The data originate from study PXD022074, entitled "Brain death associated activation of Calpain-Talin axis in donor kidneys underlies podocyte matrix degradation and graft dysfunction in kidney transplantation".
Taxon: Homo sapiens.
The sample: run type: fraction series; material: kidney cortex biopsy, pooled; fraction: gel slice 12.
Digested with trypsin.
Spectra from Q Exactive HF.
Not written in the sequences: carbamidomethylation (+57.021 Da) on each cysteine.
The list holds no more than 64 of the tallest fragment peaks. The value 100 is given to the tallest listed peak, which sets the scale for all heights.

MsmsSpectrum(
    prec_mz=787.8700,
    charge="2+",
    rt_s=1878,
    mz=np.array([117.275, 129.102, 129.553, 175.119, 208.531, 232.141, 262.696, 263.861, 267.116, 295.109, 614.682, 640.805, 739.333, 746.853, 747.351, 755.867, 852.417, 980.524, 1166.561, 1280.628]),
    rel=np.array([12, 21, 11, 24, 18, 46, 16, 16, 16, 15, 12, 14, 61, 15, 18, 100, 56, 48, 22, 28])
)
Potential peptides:
1. M[+15.9949]FNGEKINYTEGR [secure, 99%]
Mods: oxidation on M1
Elemental formula: C67H103N19O23S
Intensity explained: 75%
Source protein: Glucose-6-phosphate isomerase (GPI, P06744)
Precursor neutral mass: 1573.725 Da
Order taken from the database: M1-F2, G4-E5, N8-E11
Fragment matches: 175.12: y1 | 232.14: y2 | 739.33: y6 | 852.42: y7 | 980.52: y8 | 1166.56: y10 | 1280.63: y11 | 640.81: y11^2 | 295.11: b2 | 267.12: a2 | 755.87: p-64^2